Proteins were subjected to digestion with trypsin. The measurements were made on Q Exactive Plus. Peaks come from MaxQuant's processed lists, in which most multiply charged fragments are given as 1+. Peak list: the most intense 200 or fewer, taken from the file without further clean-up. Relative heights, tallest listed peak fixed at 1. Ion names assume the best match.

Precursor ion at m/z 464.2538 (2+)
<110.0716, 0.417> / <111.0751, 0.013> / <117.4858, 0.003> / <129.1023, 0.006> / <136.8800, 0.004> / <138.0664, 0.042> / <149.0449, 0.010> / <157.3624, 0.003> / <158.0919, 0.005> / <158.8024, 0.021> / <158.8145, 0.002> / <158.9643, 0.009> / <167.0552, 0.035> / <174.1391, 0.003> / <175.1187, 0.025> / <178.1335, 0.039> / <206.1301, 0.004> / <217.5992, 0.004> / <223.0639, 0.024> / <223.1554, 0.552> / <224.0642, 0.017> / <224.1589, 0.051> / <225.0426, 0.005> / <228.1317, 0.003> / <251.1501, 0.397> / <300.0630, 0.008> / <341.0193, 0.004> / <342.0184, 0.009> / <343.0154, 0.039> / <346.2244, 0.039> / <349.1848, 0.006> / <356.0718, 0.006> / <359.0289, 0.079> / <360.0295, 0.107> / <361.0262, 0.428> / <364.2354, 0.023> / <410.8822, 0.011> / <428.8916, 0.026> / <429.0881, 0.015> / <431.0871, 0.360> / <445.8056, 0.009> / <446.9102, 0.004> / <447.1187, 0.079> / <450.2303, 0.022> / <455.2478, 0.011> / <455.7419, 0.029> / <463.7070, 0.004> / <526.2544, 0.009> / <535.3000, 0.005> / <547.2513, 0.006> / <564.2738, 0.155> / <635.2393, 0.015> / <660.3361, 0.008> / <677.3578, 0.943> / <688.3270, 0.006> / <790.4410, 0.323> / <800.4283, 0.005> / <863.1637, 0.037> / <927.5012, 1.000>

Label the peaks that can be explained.
y1 +R at 175.12, y3 +SS at 349.18, y4 +T at 450.23, y5 +N at 564.27, y6 +I at 677.36, y7 +I at 790.44, b2 +HI at 251.15, b3 +I at 364.24, y1-NH3 at 158.09, y5-NH3 at 547.25, y6-NH3 at 660.34, b3-H2O at 346.22, a2 at 223.16, prec-H2O^2+ at 455.25, prec-NH3^2+ at 455.74, prec at 927.50, immonium H at 110.07, immonium H 13C at 111.08, a2 13C at 224.16

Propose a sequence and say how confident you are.
HIINTSSR (99%)

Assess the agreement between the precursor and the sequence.
Error in ppm: -0.4 (calculated m/z 464.2540).

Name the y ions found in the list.
y1, y3, y4, y5, y6 and y7.